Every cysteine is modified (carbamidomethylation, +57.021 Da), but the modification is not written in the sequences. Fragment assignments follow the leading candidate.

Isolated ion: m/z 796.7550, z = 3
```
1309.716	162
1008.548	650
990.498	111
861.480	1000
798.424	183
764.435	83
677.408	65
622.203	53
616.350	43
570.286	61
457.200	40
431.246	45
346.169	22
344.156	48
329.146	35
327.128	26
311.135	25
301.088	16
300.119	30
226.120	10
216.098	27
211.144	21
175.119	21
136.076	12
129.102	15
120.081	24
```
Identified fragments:
120.081	F immonium
175.119	y1
211.144	internal LP
216.098	internal SQ
300.119	internal PSD
311.135	b3-18
329.146	b3
344.156	internal SQQ
431.246	y7(2+)
457.200	b4
570.286	b5
677.408	y5
764.435	y6
861.480	y7
1008.548	y8
1309.716	y11
Best match: [+42.0106]-ASQQLPSDPLSTLFPSLEFLR
Certainty: probable
Formula: C109H170N26O34
Error: +2.5 ppm
Share of listed intensity explained: 83%
Bonds covered: 9 of 20
Measured neutral mass: 2387.243 Da
Residues the ladder does not order: A1-Q3, P6-L10, S11-L13, L17-L20

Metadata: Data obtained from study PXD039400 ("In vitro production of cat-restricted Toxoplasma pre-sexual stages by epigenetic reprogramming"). Organisms in this study: Homo sapiens and Toxoplasma gondii RH. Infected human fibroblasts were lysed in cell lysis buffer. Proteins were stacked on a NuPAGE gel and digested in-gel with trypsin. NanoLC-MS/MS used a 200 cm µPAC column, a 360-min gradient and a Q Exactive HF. Sample conditions: strain: RH AP2XII-1 mAID / AP2XI-2 mAID; material: infected human foreskin fibroblast cells; genotype: AP2XII-1 and AP2XI-2 conditional double knockdown (auxin-inducible degron); treatment: indole-3-acetic acid (AP2 depletion); time: 48 h; medium: DMEM with 10% fetal bovine serum. The peptides come from proteins digested with trypsin. Note that the instrument was Q Exactive HF.